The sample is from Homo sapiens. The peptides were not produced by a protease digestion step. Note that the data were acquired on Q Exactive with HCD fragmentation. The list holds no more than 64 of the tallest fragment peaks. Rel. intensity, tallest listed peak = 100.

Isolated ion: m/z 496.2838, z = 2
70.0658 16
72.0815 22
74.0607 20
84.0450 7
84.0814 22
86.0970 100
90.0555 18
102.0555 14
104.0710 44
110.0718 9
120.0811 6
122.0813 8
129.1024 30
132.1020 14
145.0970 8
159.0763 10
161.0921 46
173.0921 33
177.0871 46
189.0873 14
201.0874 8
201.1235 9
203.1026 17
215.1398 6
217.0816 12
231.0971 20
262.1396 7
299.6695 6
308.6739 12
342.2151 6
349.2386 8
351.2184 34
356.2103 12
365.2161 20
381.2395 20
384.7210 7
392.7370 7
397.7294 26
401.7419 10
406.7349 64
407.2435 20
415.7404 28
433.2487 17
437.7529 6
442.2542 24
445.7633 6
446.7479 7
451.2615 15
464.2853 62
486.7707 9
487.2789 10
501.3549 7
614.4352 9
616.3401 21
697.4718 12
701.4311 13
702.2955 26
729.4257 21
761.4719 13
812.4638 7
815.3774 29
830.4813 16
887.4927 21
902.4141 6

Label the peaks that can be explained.
72.0815,imm. V
74.0607,a(1)
84.0450,imm. E-H2O
84.0814,imm. K-NH3
86.0970,imm. L/I
102.0555,imm. E
203.1026,a(2)
231.0971,b(2)
349.2386,y(6)-CH4SO 2+
381.2395,y(6) 2+
437.7529,b(7) 2+
445.7633,y(7) 2+
464.2853,parent-CH4SO 2+
487.2789,parent-H2O 2+
501.3549,y(4)
614.4352,y(5)
697.4718,y(6)-CH4SO
761.4719,y(6)

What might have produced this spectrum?
TEM(ox)LKRVV
Estimated probability: 0.99
Runners-up: nothing close

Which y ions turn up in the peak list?
y4, y5, y6 and y7.

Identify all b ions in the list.
b2 and b7.

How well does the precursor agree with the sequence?
m/z calculated: 496.2839. Resulting error: -0.2 ppm.